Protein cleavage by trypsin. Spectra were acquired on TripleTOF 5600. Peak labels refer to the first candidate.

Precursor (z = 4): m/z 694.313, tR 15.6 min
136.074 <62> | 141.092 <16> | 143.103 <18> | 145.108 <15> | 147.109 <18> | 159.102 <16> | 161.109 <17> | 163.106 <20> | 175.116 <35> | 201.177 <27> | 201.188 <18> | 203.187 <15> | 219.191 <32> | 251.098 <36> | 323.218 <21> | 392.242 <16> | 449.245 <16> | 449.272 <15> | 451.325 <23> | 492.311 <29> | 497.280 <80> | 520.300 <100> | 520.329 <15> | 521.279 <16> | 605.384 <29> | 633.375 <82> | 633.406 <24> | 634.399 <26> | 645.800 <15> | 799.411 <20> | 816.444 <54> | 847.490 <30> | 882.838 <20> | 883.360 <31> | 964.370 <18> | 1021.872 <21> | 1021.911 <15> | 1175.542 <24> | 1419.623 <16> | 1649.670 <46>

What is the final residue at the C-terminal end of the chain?
It is arginine (R).

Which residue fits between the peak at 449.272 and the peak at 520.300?
gap=71.028; residue=alanine (A); residue mass=71.037

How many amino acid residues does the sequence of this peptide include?
Peptide length = 21 residues.

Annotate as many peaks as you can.
m/z 175.116: y1
m/z 497.280: y4
m/z 816.444: y6
m/z 1175.542: y9
m/z 645.800: y10++
m/z 1419.623: y11
m/z 1649.670: y13
m/z 882.838: y14++
m/z 964.370: y15++
m/z 1021.911: y16++
m/z 392.242: b1
m/z 449.272: b2
m/z 520.300: b3
m/z 633.375: b4
m/z 847.490: b6
m/z 799.411: y6-NH3
m/z 492.311: a3
m/z 136.074: immonium Y

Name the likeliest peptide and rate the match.
1) (+304.21)-SGALVDYDDDEDDEDYRPPQR | high, 99%

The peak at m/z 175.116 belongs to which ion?
m/z 175.116 represents y1, namely the last residue (R), charge 1+.